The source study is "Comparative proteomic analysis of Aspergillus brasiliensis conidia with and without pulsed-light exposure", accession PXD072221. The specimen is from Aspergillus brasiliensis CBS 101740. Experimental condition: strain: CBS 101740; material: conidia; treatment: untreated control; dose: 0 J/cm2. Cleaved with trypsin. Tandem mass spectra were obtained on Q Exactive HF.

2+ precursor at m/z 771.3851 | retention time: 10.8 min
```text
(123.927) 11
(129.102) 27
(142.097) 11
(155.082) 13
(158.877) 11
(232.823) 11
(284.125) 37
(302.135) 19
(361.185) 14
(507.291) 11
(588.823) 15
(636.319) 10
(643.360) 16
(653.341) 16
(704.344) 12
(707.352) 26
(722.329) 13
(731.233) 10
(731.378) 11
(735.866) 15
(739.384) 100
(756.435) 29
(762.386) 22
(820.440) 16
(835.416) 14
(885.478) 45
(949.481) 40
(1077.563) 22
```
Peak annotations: 361.185 y3, 636.319 y5, 707.352 y6, 820.440 y7, 949.481 y8, 1077.563 y9, 735.866 y12(2+), 302.135 b3, 722.329 b6, 835.416 b7, 756.435 y7-CH4SO, 885.478 y8-CH4SO, 155.082 b2-H2O, 284.125 b3-H2O, 739.384 precursor-CH4SO(2+), 762.386 precursor-H2O(2+)
Call: ATEYKELAM(ox)KGER
P(correct): 99%
Error: +0.1 ppm | Cleavages seen: 8 of 12 | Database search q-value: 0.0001 | Protein match: Uncharacterized protein (ASPBRDRAFT_119451, A0A1L9USW0) | Protein's organism: Aspergillus brasiliensis | Neutral mass: 1540.756 Da | Stretches of unproven order: T2-E3, M9-K10, G11-R13